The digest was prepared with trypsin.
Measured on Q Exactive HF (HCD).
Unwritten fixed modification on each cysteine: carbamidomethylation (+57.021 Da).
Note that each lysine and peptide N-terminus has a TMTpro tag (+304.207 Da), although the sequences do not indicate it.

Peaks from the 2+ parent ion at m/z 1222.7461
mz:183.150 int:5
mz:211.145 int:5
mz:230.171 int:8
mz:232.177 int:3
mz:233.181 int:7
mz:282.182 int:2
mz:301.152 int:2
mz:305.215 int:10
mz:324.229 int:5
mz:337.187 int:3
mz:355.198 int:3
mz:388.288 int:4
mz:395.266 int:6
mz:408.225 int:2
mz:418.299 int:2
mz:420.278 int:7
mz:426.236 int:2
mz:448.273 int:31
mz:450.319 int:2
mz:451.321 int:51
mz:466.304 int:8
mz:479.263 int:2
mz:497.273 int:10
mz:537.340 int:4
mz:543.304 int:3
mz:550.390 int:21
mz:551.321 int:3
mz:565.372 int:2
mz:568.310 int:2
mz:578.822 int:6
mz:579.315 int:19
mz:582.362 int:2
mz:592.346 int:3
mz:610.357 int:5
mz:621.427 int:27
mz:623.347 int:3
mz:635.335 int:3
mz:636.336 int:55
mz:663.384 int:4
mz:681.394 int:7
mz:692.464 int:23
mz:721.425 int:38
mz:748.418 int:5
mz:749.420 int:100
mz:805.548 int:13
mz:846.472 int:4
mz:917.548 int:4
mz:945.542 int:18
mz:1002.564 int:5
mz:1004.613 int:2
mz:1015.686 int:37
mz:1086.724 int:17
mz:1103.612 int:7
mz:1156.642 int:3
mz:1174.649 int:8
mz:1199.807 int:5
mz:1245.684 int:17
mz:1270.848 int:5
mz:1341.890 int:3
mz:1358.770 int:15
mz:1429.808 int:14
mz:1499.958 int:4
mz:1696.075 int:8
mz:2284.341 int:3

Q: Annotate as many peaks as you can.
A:
451.321  y1
550.390  y2
621.427  y3
692.464  y4
805.548  y5
1015.686  y7
1086.724  y8
1199.807  y9
1270.848  y10
1341.890  y11
1499.958  y13
1696.075  y15
448.273  b1
579.315  b2
636.336  b3
749.420  b4
846.472  b5
945.542  b6
1002.564  b7
1103.612  b8
1174.649  b9
1245.684  b10
1358.770  b11
1429.808  b12
1156.642  b9-H2O
420.278  a1
551.321  a2
721.425  a4
917.548  a6
183.150  internal LP-CO
211.145  internal LP
282.182  internal IAP
301.152  internal GTAA
324.229  internal PII
355.198  internal PVGT
395.266  internal IAPI
426.236  internal PVGTA
466.304  internal PIIAA
497.273  internal PVGTAA
565.372  internal PIIAAV
305.215  cleaved tag

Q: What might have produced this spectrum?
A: E[+14.0157]MGLPVGTAAIAPIIAAVK (90%)

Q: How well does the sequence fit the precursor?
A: The error is +1.8 ppm relative to the theoretical m/z of 1222.7439.

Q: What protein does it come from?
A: Zinc phosphodiesterase ELAC protein 2 (ELAC2, Q9BQ52), residues 261 to 279.

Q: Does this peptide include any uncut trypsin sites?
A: Zero.

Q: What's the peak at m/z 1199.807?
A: m/z 1199.807 represents y9, namely the last 9 residues (IAPIIAAVK), charge 1+.